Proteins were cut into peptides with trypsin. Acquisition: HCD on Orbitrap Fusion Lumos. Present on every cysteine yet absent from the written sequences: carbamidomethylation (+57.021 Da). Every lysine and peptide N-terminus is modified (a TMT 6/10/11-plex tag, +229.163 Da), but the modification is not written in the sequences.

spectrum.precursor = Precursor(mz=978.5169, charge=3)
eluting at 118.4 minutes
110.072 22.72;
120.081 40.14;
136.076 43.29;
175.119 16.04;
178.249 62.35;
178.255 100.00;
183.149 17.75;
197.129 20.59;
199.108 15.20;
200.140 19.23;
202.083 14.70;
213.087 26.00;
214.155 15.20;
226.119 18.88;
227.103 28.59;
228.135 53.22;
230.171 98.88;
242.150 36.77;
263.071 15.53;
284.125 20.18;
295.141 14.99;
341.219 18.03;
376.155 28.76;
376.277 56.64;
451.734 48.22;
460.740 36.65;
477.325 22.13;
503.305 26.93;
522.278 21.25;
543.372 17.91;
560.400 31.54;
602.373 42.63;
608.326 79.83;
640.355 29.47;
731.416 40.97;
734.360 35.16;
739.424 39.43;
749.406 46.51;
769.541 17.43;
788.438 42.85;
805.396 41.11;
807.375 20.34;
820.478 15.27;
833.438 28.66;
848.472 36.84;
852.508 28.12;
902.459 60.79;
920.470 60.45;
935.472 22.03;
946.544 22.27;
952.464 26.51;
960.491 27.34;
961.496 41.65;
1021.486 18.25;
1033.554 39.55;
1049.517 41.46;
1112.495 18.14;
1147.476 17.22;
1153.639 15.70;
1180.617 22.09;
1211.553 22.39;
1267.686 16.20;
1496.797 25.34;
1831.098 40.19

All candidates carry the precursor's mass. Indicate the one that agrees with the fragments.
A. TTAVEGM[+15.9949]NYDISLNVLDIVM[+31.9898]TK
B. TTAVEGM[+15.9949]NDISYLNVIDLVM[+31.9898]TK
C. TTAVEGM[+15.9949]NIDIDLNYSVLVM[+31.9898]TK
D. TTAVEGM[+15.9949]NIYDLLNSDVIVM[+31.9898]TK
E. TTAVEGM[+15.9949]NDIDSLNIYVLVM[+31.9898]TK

D - TTAVEGM[+15.9949]NIYDLLNSDVIVM[+31.9898]TK. Per candidate, the matched b and y ions number 11 for A, 11 for B, 11 for C, 13 for D and 11 for E.

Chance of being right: 0.90
Assignments:
376.277	y1
477.325	y2
640.355	y3
739.424	y4
852.508	y5
1153.639	y8
1267.686	y9
503.305	b3
602.373	b4
731.416	b5
788.438	b6
935.472	b7
1049.517	b8
341.219	internal-LLN
136.076	immonium Y
230.171	intact tag